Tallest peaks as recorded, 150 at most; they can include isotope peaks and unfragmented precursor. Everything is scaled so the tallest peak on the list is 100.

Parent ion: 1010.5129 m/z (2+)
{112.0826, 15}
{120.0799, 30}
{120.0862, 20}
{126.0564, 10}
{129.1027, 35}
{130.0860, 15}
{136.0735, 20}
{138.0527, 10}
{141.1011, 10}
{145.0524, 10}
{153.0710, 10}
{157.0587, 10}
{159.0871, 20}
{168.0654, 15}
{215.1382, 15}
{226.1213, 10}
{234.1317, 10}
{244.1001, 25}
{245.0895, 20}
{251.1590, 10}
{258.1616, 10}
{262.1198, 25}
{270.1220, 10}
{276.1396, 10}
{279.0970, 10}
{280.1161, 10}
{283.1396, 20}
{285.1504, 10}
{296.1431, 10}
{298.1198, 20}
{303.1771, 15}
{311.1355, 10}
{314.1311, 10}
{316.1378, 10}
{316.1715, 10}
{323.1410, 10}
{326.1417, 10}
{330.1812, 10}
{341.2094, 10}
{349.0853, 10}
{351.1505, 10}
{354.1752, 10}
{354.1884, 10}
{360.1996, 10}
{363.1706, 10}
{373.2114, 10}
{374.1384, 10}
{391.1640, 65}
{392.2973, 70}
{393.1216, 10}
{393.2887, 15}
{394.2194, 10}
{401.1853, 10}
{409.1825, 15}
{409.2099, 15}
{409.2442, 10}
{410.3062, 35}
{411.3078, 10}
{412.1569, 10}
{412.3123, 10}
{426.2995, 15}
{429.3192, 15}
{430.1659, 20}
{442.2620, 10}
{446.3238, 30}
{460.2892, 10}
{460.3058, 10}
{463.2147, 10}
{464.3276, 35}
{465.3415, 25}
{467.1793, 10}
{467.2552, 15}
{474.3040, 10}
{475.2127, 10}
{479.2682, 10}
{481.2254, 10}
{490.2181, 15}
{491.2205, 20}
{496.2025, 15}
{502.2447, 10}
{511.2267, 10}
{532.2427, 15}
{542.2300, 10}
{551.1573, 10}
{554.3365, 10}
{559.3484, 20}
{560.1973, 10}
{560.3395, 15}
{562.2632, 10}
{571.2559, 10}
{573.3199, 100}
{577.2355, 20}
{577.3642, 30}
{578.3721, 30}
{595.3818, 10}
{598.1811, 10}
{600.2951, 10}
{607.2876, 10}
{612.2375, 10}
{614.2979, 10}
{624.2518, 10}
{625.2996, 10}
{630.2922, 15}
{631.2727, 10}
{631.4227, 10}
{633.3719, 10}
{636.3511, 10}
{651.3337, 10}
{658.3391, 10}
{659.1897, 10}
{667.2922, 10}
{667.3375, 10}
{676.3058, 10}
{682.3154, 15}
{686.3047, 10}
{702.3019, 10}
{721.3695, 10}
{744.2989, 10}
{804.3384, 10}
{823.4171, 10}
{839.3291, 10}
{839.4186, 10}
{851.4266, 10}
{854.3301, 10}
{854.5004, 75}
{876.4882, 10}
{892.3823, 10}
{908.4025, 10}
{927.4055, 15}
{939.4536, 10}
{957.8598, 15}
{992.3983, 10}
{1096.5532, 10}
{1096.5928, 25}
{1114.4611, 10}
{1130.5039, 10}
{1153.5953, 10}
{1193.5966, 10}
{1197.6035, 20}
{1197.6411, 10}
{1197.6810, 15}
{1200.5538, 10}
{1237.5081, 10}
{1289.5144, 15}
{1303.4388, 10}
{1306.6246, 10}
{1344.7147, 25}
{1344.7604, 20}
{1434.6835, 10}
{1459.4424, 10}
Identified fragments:
573.3199,y5
854.5004,y8
1096.5928,y11
1197.6411,y12
1344.7147,y13
262.1198,b2
391.1640,b3
577.2355,b4
676.3058,b5
129.1027,y1-18
130.0860,y1-17
245.0895,b2-17
374.1384,b3-17
363.1706,a3
283.1396,internal-NAP
354.1752,internal-NAPA
562.2632,internal-EWVF
120.0799,F immonium
Peptide candidates:
1. FNEWVFTGNAPALPESLK, highly likely, 90%
Molecular formula: C95H138N22O27 | Theoretical neutral mass: 2019.0102 Da | Precursor error: +0.5 ppm | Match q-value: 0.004 | Observed mass: 2019.011 Da | Order not shown by the fragments: F1-N2, G8-A10, P11-L13, P14-K18

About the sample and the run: organism=Cannabis sativa. Experimental condition: material: hypocotyl; treatment: cadmium + silicon. For digestion, trypsin was used. Fragmentation: CID; instrument: TripleTOF 6600.